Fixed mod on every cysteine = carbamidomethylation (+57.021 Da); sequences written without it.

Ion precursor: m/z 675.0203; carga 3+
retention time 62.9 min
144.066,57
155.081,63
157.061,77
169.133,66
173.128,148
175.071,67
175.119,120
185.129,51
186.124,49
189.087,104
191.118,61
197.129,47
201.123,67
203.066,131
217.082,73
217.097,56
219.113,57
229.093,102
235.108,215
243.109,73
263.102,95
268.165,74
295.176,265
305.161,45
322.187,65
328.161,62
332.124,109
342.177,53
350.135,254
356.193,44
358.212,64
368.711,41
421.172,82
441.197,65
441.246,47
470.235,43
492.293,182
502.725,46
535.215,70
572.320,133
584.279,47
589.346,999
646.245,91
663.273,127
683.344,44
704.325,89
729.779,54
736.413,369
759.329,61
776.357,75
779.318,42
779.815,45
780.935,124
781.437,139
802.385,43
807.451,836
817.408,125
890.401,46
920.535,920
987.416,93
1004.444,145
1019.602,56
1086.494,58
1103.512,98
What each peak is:
155.081 internal-PG
175.071 a2
175.119 y1
185.129 internal-LA
191.118 internal-FA-CO
203.066 b2
219.113 internal-FA
229.093 internal-NN
235.108 internal-DF-CO
243.109 internal-NQ
263.102 internal-DF
268.165 internal-PGI
295.176 y5++
305.161 y2-NH3
322.187 y2
328.161 internal-NNV
332.124 b3-H2O
342.177 internal-INN
350.135 b3
356.193 internal-NQI
368.711 y6++
421.172 b4
441.246 internal-INNV
470.235 internal-NQIN
492.293 y4
535.215 b5
572.320 y5-NH3
589.346 y5
646.245 b6-NH3
663.273 b6
736.413 y6
759.329 b7-NH3
776.357 b7
807.451 y7
890.401 b8
920.535 y8
987.416 b9-NH3
1004.444 b9
1019.602 y9
1086.494 b10-NH3
1103.512 b10
First choice: SDFANQINNVLAFPGIFR
Confidence: 99%
Not ruled out: n/a
PTMs: none; Calculated mass: 2022.0323 Da; Matched intensity: 80%; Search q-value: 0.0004; Protein: NAD-dependent malic enzyme (Cst_c27250, L7VN81); Precursor neutral mass: 2022.039 Da

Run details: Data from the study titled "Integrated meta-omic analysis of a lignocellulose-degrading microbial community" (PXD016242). Cells separated from substrate by centrifugation, bead-beating lysis, SDS-PAGE with each lane cut into 16 slices, in-gel trypsin digestion, C18 desalting; nanoLC-MS/MS on Q Exactive, 90 min gradient, data-dependent top-10, label-free quantification. Recorded for this sample: organism: SEM1b microbial consortium (Ruminiclostridium thermocellum, Coprothermobacter proteolyticus, Methanothermobacter thermautotrophicus and others); material: cells from culture; medium: spruce cellulose medium; time: 38 h. The protein sample was treated with trypsin for digestion. Acquisition details: instrument Q Exactive, fragmentation HCD.